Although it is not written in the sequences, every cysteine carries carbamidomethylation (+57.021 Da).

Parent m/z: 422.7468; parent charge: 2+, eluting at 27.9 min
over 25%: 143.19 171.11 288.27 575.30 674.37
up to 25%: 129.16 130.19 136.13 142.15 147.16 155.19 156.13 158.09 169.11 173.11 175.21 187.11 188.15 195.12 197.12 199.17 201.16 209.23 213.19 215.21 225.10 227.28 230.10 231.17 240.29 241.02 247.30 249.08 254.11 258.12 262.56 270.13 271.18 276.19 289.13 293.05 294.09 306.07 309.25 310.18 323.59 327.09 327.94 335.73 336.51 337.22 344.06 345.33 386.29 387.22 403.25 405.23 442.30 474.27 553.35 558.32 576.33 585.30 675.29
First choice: AVVTADLR
Assignment confidence: 99%
Modified residues: none
Precursor mass error: -2.8 ppm
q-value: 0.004
Protein: Electron transfer flavoprotein subunit beta (ETFB, P38117)
Species: Homo sapiens
Neutral mass: 843.479 Da
Termini: one end was not made by the enzyme
Order not fixed by the main ion series: A1-V2, D6-L7
Identified fragments:
143.19 → a2
158.09 → y1-NH3
171.11 → b2
175.21 → y1
270.13 → b3
271.18 → y2-NH3
288.27 → y2 or y5^2+
403.25 → y3
442.30 → b5
474.27 → y4
558.32 → y5-NH3
575.30 → y5
576.33 → y5 M+1
674.37 → y6
675.29 → y6 M+1

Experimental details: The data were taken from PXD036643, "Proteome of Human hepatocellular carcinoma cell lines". The sample under study is from Homo sapiens. The sample: run type: fraction series; strain: HCCLM3; material: cultured cells; health: hepatocellular carcinoma; medium: DMEM with 10% fetal bovine serum; extract: whole-cell lysate tryptic peptides, high-pH reversed-phase fractionated; fraction: 3. Protease for the digest: trypsin. Instrument: Q Exactive HF; fragmentation: HCD. Fragment masses are of low resolution, good to about 0.5 m/z.